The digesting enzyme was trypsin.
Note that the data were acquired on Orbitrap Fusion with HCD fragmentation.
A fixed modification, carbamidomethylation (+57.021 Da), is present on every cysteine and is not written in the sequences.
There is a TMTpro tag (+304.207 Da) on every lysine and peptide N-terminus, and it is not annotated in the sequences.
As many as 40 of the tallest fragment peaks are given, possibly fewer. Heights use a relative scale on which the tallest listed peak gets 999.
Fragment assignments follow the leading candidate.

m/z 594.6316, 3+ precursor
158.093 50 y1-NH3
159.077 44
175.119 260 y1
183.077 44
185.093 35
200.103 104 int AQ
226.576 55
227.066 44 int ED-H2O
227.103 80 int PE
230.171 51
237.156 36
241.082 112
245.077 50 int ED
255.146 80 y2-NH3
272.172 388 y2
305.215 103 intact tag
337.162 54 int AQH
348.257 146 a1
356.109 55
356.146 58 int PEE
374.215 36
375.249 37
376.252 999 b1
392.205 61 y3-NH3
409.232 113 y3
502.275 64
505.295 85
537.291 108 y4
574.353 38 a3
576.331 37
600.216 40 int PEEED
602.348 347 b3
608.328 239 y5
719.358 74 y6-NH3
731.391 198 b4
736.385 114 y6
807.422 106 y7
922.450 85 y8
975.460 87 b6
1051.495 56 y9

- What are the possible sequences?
  APEEEDAQAQHPR (almost certain, 99%)

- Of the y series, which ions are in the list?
  y1, y2, y3, y4, y5, y6, y7, y8 and y9.

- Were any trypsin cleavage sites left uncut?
  There are none.